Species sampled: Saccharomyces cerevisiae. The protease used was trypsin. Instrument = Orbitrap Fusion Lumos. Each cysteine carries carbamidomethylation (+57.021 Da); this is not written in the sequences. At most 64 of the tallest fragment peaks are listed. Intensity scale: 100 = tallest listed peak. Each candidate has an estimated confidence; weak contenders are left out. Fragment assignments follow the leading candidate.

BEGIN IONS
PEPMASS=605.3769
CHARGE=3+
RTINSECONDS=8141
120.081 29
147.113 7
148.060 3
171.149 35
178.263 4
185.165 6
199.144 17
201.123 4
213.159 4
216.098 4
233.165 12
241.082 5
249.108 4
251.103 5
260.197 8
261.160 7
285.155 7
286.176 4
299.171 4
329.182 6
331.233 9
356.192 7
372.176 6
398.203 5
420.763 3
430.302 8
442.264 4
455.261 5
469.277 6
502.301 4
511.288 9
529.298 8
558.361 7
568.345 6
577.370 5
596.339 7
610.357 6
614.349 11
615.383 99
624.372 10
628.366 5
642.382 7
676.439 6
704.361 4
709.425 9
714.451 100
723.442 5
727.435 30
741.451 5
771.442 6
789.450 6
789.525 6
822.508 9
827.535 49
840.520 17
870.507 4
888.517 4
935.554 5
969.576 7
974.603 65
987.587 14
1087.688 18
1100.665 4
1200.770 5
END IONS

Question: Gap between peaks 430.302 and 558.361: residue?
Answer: The step is 128.059; glutamine (Q) has residue mass 128.059 and matches it.

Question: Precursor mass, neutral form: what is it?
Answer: 1813.109 Da, found by subtracting 1.00728 from the m/z and multiplying the difference by 3.

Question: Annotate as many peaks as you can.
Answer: 120.081 is Imm-F, 147.113 is y1, 171.149 is a2, 185.165 is IV-CO internal, 199.144 is b2, 201.123 is SL internal, 213.159 is IV internal, 216.098 is SQ internal, 233.165 is LF-CO internal, 260.197 is y2, 261.160 is LF internal, 285.155 is VGQ internal, 286.176 is b3, 299.171 is QVA internal, 329.182 is LSQ internal, 331.233 is y3, 356.192 is GQVA internal, 430.302 is y4, 442.264 is LSQL internal, 502.301 is QLLF internal, 558.361 is y5, 596.339 is b6-H2O, 614.349 is b6, 615.383 is y6, 709.425 is b7-H2O, 714.451 is y7, 727.435 is b7, 822.508 is b8-H2O, 827.535 is y8, 840.520 is b8, 969.576 is b9-H2O, 974.603 is y9, 987.587 is b9, 1087.688 is y10, 1100.665 is b10, 1200.770 is y11

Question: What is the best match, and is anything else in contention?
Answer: VVSLSQLLFIVGQVAIK
Estimated confidence: 99%

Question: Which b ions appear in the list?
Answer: b2, b3, b6, b7, b8, b9 and b10.

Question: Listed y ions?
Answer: y1, y2, y3, y4, y5, y6, y7, y8, y9, y10 and y11.

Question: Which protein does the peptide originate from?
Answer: Condensin complex subunit 1 (YCS4, Q06156), residues 840 to 856.

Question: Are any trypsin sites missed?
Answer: No.